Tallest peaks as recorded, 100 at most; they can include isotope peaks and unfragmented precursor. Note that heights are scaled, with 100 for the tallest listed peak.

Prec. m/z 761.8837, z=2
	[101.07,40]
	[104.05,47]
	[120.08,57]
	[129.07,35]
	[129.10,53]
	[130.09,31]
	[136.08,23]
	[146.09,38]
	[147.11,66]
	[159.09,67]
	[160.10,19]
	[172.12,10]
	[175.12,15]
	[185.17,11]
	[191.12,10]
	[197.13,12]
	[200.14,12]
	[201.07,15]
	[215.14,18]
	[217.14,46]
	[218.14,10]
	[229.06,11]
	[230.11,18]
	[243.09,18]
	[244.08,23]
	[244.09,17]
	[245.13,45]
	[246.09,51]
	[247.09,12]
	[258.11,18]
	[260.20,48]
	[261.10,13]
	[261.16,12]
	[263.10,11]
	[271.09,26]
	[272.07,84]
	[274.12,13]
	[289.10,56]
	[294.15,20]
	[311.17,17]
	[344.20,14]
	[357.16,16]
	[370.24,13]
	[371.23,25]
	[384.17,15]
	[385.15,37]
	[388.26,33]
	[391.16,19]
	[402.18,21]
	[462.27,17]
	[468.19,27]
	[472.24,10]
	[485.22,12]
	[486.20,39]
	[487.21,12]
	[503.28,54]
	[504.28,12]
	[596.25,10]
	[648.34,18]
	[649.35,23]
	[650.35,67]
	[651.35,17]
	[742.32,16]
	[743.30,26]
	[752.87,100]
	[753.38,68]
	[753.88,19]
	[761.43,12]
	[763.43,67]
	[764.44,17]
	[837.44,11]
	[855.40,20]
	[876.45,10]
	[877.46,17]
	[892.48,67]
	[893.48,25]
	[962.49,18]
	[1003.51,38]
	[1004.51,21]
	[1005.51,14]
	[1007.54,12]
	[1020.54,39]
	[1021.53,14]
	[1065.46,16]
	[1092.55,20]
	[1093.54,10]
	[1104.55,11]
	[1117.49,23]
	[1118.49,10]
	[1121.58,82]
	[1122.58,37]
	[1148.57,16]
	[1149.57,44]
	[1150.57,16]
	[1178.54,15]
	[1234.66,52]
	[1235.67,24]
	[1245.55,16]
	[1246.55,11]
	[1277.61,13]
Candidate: QC(cam)LTQELFDQLK
Posterior probability: 99%
PTMs: carbamidomethylation on C2
Error: +2.0 ppm
Bond coverage: 9 of 11
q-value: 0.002
Neutral mass: 1521.753 Da
Residues whose order the peaks leave open: Q1-C2, E6-L7
Labelled peaks:
a1: 101.07
immonium F: 120.08
y1-H2O: 129.10
y1-NH3: 130.09
y1: 147.11
internal-LT-H2O: 197.13
internal-LT: 215.14
internal-TQ: 230.11
internal-DQ: 244.09
internal-QE: 258.11
y2: 260.20
a2: 261.10
internal-LF: 261.16
internal-FD: 263.10
b2-H2O: 271.09
b2-NH3: 272.07
internal-C(cam)L: 274.12
b2: 289.10
y3-H2O: 370.24
y3-NH3: 371.23
b3-H2O: 384.17
b3-NH3: 385.15
y3: 388.26
internal-FDQ: 391.16
b3: 402.18
internal-LTQE: 472.24
b4-H2O: 485.22
b4-NH3: 486.20
y4: 503.28
y4 M+1: 504.28
y5: 650.35
y5 M+1: 651.35
b6-H2O: 742.32
b6-NH3: 743.30
parent-H2O^2: 752.87
parent-H2O^2 M+1: 753.38
parent-H2O^2 M+2: 753.88
b7-H2O: 855.40
y7: 892.48
y7 M+1: 893.48
y8-NH3: 1003.51
y8-NH3 M+1: 1004.51
y8-NH3 M+2: 1005.51
y8: 1020.54
y9-NH3: 1104.55
b9-H2O: 1117.49
b9-H2O M+1: 1118.49
y9: 1121.58
y9 M+1: 1122.58
y10: 1234.66
y10 M+1: 1235.67
b10-H2O: 1245.55
b10-H2O M+1: 1246.55

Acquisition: Digestion protease: trypsin. Mass spectrometer used: Q Exactive HF.